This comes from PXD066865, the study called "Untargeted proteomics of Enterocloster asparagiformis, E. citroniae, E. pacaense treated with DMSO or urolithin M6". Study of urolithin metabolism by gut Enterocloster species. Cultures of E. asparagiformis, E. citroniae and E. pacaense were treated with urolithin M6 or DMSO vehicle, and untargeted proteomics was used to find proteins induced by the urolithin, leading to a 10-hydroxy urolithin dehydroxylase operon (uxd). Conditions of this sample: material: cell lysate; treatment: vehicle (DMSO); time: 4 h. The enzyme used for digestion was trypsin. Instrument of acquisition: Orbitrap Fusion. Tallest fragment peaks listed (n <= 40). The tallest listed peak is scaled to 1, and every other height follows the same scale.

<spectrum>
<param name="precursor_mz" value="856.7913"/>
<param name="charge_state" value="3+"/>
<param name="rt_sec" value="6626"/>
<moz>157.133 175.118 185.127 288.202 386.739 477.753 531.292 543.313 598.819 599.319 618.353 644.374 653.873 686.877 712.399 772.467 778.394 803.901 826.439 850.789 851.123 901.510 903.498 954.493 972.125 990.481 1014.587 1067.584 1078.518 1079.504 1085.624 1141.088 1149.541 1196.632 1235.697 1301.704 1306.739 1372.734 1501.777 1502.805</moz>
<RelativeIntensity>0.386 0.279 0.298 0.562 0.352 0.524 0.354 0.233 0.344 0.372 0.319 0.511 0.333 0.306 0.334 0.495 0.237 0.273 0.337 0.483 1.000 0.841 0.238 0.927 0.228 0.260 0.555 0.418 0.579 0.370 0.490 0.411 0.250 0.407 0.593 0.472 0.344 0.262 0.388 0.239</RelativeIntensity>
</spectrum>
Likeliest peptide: IREEALNQIEASEALEKLNEIR - 99%
Theoretical neutral mass: 2567.3555 Da | Error: -1.3 ppm | Cleavages seen: 15 of 21 | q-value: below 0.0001 | Source protein: Phenylalanine--tRNA ligase alpha subunit (pheS, C0D4Q8) | Location: 8-29 | Measured neutral mass: 2567.352 Da
Interpreted peaks: 175.118 y1, 288.202 y2, 531.292 y4, 644.374 y5, 772.467 y6, 386.739 y6^2, 901.510 y7, 1014.587 y8, 1085.624 y9, 543.313 y9^2, 1301.704 y11, 1372.734 y12, 686.877 y12^2, 1501.777 y13, 599.319 b5, 712.399 b6, 826.439 b7, 954.493 b8, 477.753 b8^2, 1067.584 b9, 1196.632 b10, 598.819 b10^2, 1141.088 b20^2, 850.789 precursor-H2O^3, 851.123 precursor-NH3^3, 157.133 int. AL-CO, 185.127 int. AL